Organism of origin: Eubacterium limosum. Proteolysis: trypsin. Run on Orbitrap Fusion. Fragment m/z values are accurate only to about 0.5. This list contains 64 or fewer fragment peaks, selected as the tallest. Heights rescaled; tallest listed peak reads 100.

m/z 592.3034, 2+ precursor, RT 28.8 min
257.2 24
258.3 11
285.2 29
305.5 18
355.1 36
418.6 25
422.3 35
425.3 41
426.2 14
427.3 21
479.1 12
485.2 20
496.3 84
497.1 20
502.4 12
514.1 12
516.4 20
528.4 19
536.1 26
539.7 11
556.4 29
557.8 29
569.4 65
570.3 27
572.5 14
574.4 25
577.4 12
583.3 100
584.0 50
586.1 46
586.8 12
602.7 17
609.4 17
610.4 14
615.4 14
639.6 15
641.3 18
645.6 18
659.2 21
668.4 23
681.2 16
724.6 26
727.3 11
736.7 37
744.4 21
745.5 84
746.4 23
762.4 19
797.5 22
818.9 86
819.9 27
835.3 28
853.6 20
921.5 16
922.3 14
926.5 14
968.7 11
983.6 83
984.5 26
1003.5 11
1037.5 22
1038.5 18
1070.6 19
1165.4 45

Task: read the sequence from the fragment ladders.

Precursor: m/z 592.3034; charge: 2+; neutral mass: 1182.592 Da.

y ladder, read from the C-terminal end, beginning with water plus a proton (19.018):
y? 422.3: +403.3 = an unread stretch
y? 569.4: +147.1 = F
y? 668.4: +99.0 = V
y? 797.5: +129.1 = E
y? 926.5: +129.0 = E
y? 983.6: +57.1 = G
y? 1070.6: +87.0 = S
The whole peptide (MH+) lies 113.0 above the last y ion, matching L/I

b series, N-terminal end first, starting from the mass of a proton (1.007):
b? 516.4: +515.4 = an unread stretch
b? 615.4: +99.0 = V
b? 762.4: +147.0 = F
b? 1037.5: +275.1 = maybe C(+57.02) + D, or F + K/Q, or K/Q + M(+15.99); order not shown
Step from the last b ion to MH+ less water: 128.1 = K/Q

Sequence with mass gaps: LSGEEVF<gap 275.1>(K/Q). Mass does not tell L from I, so L stands for either.

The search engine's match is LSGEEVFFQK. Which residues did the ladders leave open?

The gap of 275.1 is FQ, calculated 275.127.
Its calculated mass is 1182.592 Da, and the precursor gives 1182.592.

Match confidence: very high, 99%
Peaks accounted for: y3 at 422.3; y4 at 569.4; y5 at 668.4; y6 at 797.5; y7 at 926.5; y8 at 983.6; y9 at 1070.6; b5 at 516.4; b6 at 615.4; b7 at 762.4; b9 at 1037.5; y2-H2O at 257.2; b7-H2O at 744.4; p-H2O++ at 583.3; y4 13C at 570.3; y8 13C at 984.5; b9 13C at 1038.5